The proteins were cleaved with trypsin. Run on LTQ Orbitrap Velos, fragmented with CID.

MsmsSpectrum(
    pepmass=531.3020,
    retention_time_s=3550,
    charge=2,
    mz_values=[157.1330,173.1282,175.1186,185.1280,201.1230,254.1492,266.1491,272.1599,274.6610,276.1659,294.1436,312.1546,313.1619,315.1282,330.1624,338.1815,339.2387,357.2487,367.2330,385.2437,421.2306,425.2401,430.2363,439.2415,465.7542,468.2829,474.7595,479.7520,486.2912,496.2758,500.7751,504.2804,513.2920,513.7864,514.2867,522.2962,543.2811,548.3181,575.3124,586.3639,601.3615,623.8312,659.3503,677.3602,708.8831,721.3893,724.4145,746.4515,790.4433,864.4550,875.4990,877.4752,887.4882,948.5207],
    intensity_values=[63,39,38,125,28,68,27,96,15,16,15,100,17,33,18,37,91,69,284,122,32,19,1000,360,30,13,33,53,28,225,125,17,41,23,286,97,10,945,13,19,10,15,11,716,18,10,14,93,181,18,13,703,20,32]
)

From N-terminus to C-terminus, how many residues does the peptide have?
Number of residues: 9.

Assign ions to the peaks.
{"175.1186": "y1 +R", "338.1815": "y2 +Y", "548.3181": "y4 +PL", "274.6610": "y4 2+", "677.3602": "y5 +E", "790.4433": "y6 +I", "877.4752": "y7 +S", "439.2415": "y7 2+", "948.5207": "y8 +A", "474.7595": "y8 2+", "185.1280": "b2 +LA", "272.1599": "b3 +S", "385.2437": "b4 +I", "514.2867": "b5 +E", "887.4882": "b8 +PLY", "266.1491": "y4-NH3 2+", "659.3503": "y5-H2O", "430.2363": "y7-H2O 2+", "465.7542": "y8-H2O 2+", "254.1492": "b3-H2O", "367.2330": "b4-H2O", "496.2758": "b5-H2O", "157.1330": "a2", "357.2487": "a4", "486.2912": "a5", "522.2962": "precursor-H2O 2+", "173.1282": "int. SI-CO", "201.1230": "int. SI", "312.1546": "int. SIE-H2O", "330.1624": "int. SIE"}

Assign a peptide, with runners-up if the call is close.
LASIEPLYR
Confidence: high

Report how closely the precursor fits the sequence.
The m/z calculates to 531.3031, so the error is -2.1 ppm.

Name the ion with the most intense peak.
Peak m/z 430.2363 -> y7-H2O 2+: the last 7 residues (SIEPLYR), charge 2+ after loss of water.

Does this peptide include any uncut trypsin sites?
Zero.